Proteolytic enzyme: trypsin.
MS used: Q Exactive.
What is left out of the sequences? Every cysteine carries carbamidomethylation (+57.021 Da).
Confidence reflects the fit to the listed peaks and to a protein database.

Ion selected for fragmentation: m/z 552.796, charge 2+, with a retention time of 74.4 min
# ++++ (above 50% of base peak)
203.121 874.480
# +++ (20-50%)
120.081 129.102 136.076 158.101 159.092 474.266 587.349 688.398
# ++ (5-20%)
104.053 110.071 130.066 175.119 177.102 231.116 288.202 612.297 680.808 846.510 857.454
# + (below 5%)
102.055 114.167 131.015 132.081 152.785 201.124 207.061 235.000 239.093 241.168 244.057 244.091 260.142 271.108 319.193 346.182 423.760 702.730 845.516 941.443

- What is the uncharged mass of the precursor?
  Neutral mass = 2 × (m/z − 1.00728) = 1103.577 Da.

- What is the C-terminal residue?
  R = arginine.

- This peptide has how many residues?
  Residues: 9.

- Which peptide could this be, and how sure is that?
  #1 MVWTLGELR: almost certain

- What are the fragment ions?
  m/z 874.480: y7
m/z 203.121: a2
m/z 688.398: y6
m/z 587.349: y5
m/z 159.092: imm. W
m/z 474.266: y4
m/z 288.202: y2
m/z 175.119: y1
m/z 104.053: imm. M
m/z 231.116: b2
m/z 857.454: y7-NH3
m/z 102.055: imm. E

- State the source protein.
  FI06016p (CG15287-RA, B5RIX4), residues 1038 to 1046; the same sequence is also encoded elsewhere (other genes: 1).